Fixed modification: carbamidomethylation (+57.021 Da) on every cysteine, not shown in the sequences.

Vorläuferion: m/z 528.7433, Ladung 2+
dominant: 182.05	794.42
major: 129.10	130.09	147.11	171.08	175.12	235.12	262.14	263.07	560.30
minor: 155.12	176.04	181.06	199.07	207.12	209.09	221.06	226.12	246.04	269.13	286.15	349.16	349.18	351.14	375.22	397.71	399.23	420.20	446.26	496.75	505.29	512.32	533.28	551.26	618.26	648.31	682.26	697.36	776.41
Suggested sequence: DM(ox)PHNALDK (confidence 99%)
Chemical formula: C43H69N13O16S
Monoisotopic mass: 1055.4706 Da
Precursor error: +1.4 ppm
Protein: Protein-tyrosine kinase 2-beta (PTK2B, Q14289)
Protein's organism: Homo sapiens
Neutral mass: 1055.472 Da
Labelled peaks: y1 at 147.11, y2 at 262.14, y3 at 375.22, y4 at 446.26, y5 at 560.30, y6 at 697.36, y6^2+ at 349.18, y7 at 794.42, y7^2+ at 397.71, b2 at 263.07, b6 at 682.26, y1-18 at 129.10, y1-17 at 130.09, y7-18 at 776.41, b2-64 at 199.07, b6-64 at 618.26, p-64^2+ at 496.75, internal PHN at 349.16, internal PHNA at 420.20, internal PHNAL at 533.28, internal PHNALD at 648.31

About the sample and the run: The sample is from Homo sapiens. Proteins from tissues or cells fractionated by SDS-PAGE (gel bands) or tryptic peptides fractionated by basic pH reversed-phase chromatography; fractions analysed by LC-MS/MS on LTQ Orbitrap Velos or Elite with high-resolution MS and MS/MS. Experimental condition: clinical group: histologically normal; time: adult; material: frontal cortex; extract: SDS-PAGE gel protein fractionation; method: gel fractionation, LTQ Orbitrap Elite; fraction: 07. The proteins underwent trypsin digestion. Frag. method: HCD.